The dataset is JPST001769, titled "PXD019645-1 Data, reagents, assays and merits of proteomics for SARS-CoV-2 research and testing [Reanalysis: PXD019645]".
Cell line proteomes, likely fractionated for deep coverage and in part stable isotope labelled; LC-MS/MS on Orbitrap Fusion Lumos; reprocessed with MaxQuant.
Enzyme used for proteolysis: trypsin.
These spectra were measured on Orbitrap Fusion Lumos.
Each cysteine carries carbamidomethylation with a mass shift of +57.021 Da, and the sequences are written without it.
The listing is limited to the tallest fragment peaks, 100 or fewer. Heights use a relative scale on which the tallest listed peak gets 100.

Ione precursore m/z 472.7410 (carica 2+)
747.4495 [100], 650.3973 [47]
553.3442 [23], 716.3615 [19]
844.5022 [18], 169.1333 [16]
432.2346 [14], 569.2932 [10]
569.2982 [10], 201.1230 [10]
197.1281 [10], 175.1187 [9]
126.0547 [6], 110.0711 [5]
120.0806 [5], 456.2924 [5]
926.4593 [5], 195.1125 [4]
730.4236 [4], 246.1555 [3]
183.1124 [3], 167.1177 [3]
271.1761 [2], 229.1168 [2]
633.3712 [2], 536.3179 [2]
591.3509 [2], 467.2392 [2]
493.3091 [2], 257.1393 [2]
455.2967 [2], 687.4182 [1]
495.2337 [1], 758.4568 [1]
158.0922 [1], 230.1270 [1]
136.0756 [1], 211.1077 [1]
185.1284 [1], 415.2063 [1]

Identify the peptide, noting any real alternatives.
- EVFHWAR, probability 99%

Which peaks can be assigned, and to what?
110.0711 H immonium, 120.0806 F immonium, 158.0922 y1-NH3, 175.1187 y1, 201.1230 a2, 211.1077 b2-H2O, 229.1168 b2, 246.1555 y2, 415.2063 y3-NH3, 432.2346 y3, 495.2337 b4-H2O, 569.2932 y4, 716.3615 y5

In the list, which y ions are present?
y1, y2, y3, y4 and y5.

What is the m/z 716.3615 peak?
m/z 716.3615 corresponds to y5, i.e. the last 5 residues (FHWAR), charge 1+.

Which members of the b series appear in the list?
b2.

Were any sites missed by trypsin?
None.